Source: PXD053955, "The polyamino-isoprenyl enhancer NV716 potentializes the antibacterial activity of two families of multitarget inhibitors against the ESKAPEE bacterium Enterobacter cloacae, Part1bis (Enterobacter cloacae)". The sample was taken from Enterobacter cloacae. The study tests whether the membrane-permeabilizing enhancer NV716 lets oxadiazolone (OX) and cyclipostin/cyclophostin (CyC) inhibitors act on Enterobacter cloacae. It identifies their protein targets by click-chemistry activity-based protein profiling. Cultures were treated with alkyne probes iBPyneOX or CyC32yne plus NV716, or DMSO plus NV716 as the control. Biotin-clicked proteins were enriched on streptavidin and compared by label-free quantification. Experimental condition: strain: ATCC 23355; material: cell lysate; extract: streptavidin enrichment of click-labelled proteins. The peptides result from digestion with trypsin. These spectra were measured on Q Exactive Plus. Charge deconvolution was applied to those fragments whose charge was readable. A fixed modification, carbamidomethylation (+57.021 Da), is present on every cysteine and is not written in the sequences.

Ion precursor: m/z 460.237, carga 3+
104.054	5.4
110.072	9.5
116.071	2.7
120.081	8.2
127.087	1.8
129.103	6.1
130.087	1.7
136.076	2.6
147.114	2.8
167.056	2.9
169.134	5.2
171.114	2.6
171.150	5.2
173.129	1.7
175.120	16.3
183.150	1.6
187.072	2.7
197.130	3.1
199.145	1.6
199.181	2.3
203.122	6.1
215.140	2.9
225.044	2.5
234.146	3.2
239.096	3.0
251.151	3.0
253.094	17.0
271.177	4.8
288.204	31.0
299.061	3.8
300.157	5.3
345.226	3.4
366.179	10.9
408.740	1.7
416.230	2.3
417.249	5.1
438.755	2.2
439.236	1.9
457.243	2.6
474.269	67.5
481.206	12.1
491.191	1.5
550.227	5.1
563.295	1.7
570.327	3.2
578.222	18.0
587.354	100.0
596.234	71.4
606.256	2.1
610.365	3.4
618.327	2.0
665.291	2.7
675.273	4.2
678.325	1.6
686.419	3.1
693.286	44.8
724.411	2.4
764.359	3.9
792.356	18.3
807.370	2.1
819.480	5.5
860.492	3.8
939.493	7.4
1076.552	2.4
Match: DHLDDPVIGELR [99%]
Modified residues: none; Calculated monoisotopic mass: 1377.6888 Da; Intensity explained: 80%; Bonds covered: 10 of 11; Neutral mass: 1377.689 Da; Order taken from the database: D1-H2
Fragment ions:
104.054	5.4 [unknown]
110.072	9.5 [imm H]
116.071	2.7 [unknown]
120.081	8.2 [unknown]
127.087	1.8 [unknown]
129.103	6.1 [unknown]
130.087	1.7 [unknown]
136.076	2.6 [unknown]
147.114	2.8 [unknown]
167.056	2.9 [unknown]
169.134	5.2 [internal PV-CO]
171.114	2.6 [internal IG]
171.150	5.2 [unknown]
173.129	1.7 [unknown]
175.120	16.3 [y1+]
183.150	1.6 [unknown]
187.072	2.7 [internal GE]
197.130	3.1 [internal PV]
199.145	1.6 [unknown]
199.181	2.3 [unknown]
203.122	6.1 [unknown]
215.140	2.9 [unknown]
225.044	2.5 [unknown]
234.146	3.2 [unknown]
239.096	3.0 [unknown]
251.151	3.0 [internal HL]
253.094	17.0 [b2+]
271.177	4.8 [y2-NH3+]
288.204	31.0 [y2+]
299.061	3.8 [unknown]
300.157	5.3 [internal IGE]
345.226	3.4 [unknown]
366.179	10.9 [b3+]
408.740	1.7 [unknown]
416.230	2.3 [unknown]
417.249	5.1 [y3+]
438.755	2.2 [unknown]
439.236	1.9 [unknown]
457.243	2.6 [y4-NH3+]
474.269	67.5 [y4+]
481.206	12.1 [b4+]
491.191	1.5 [unknown]
550.227	5.1 [unknown]
563.295	1.7 [unknown]
570.327	3.2 [y5-NH3+]
578.222	18.0 [b5-H2O+]
587.354	100.0 [y5+]
596.234	71.4 [b5+]
606.256	2.1 [unknown]
610.365	3.4 [unknown]
618.327	2.0 [unknown]
665.291	2.7 [a6+]
675.273	4.2 [b6-H2O+]
678.325	1.6 [unknown]
686.419	3.1 [y6+]
693.286	44.8 [b6+]
724.411	2.4 [unknown]
764.359	3.9 [a7+]
792.356	18.3 [b7+]
807.370	2.1 [unknown]
819.480	5.5 [unknown]
860.492	3.8 [unknown]
939.493	7.4 [unknown]
1076.552	2.4 [unknown]